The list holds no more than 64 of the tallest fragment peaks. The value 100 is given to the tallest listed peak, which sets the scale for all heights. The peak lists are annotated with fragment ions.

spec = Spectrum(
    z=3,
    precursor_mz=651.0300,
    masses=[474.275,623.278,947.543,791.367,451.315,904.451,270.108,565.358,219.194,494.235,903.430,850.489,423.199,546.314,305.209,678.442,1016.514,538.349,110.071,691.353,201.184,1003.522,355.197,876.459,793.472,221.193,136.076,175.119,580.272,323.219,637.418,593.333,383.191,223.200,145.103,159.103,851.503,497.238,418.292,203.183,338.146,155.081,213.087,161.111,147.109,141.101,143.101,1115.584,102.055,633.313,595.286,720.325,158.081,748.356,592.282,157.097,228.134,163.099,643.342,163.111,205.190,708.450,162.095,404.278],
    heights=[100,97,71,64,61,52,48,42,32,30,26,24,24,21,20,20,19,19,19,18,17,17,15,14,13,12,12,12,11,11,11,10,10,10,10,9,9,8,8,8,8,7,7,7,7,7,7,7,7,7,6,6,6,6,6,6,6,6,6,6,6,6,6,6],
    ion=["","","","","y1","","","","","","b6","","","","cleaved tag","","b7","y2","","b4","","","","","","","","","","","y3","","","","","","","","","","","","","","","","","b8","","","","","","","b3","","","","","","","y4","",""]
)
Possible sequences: {"[+304.2054]-DGDVPDIVQAVSK[+304.2054]": "90%"}
Precursor mass error: -10.3 ppm
Explained intensity: 16%
Backbone bonds with an ion: 9 of 12
Source protein: Uncharacterized protein (PTTT1_LOCUS1265, A0A8J9X013)
Position in protein: 109-121
Neutral mass: 1950.068 Da
Termini: one end was not made by the enzyme
Residues whose order the peaks leave open: D1-D3, P5-D6

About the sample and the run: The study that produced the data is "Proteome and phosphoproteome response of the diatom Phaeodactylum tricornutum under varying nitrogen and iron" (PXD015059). The sample is from Phaeodactylum tricornutum. Recorded for this sample: material: cells. The peptides result from digestion with trypsin. Acquisition was done on LTQ Orbitrap Velos.